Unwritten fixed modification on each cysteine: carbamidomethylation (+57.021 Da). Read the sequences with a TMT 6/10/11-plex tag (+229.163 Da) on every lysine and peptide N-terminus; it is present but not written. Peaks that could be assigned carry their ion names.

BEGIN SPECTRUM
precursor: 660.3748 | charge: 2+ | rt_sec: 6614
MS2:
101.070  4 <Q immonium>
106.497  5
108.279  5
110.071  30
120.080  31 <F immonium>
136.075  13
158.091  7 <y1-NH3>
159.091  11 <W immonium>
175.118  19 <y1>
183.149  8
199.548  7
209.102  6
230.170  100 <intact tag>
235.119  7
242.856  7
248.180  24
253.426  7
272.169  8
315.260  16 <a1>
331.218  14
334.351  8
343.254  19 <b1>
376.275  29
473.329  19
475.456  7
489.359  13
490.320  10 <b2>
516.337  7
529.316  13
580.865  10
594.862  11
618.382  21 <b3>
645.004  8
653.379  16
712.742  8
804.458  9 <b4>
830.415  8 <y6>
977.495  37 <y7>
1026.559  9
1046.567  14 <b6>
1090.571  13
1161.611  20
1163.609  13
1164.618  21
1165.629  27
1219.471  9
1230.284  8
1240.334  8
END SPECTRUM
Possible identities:
- IFQWQNVR	very strong, 99%
Mass error: +0.1 ppm | Explained intensity: 42% | From protein: Pregnancy zone protein-like (PZP, A0ABI7YCX2) | Observed mass: 1318.735 Da

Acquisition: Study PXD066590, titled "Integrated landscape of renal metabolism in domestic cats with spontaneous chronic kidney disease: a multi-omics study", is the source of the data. This sample is of Felis catus origin. The sample: material: kidney medulla. The protein sample was treated with trypsin for digestion. For these measurements the instrument was Orbitrap Fusion Lumos.